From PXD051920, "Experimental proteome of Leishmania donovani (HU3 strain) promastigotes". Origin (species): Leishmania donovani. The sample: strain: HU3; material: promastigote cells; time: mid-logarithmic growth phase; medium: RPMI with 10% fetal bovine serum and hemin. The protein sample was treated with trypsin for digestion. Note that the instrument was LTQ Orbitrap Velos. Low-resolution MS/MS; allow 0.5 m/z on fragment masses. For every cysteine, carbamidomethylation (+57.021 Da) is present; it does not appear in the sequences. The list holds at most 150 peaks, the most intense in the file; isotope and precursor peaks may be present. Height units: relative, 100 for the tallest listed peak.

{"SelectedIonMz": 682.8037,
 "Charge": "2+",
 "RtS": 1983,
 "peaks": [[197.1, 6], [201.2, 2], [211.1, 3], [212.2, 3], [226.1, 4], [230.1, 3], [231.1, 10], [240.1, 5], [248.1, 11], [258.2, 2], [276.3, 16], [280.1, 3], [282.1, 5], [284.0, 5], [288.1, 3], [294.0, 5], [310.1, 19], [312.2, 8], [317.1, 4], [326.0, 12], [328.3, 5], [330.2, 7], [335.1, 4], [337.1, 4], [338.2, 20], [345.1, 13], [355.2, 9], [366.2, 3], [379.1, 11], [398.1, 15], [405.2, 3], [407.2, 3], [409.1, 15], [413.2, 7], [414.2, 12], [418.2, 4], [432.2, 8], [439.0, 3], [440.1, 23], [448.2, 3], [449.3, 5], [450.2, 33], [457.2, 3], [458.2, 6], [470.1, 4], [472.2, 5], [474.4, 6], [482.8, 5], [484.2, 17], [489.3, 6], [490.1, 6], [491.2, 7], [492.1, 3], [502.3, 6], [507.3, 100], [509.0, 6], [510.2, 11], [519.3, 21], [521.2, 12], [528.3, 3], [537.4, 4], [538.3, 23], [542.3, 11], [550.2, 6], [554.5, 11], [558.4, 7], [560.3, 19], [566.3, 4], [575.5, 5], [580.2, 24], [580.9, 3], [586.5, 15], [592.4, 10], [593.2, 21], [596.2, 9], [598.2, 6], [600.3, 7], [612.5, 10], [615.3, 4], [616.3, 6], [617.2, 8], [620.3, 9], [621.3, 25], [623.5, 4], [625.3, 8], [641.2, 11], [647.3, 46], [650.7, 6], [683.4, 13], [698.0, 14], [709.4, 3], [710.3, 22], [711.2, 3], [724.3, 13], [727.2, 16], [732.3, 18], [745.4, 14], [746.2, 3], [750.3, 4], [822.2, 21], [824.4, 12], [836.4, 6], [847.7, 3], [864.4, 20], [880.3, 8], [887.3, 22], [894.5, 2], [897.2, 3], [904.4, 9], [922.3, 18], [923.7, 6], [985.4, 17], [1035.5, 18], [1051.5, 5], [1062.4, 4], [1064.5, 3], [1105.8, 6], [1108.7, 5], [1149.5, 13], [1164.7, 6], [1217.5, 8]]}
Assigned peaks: 276.3 = y2, 450.2 = y4, 507.3 = y5, 620.3 = y6, 864.4 = y8, 1035.5 = y10, 201.2 = b2, 330.2 = b3, 616.3 = b6, 745.4 = b7, 258.2 = y2-H2O, 432.2 = y4-H2O, 489.3 = y5-H2O, 1217.5 = y12-H2O, 312.2 = b3-H2O, 484.2 = b5-NH3, 598.2 = b6-H2O, 727.2 = b7-H2O, 985.4 = b10-NH3, 887.3 = a9, 746.2 = b7 isotope
Best candidate: EAENGDELGSSTR (confidence 99%)
Modifications: none | Formula: C52H85N17O26 | Error: +5.6 ppm | Organism: Leishmania donovani | Observed mass: 1363.593 Da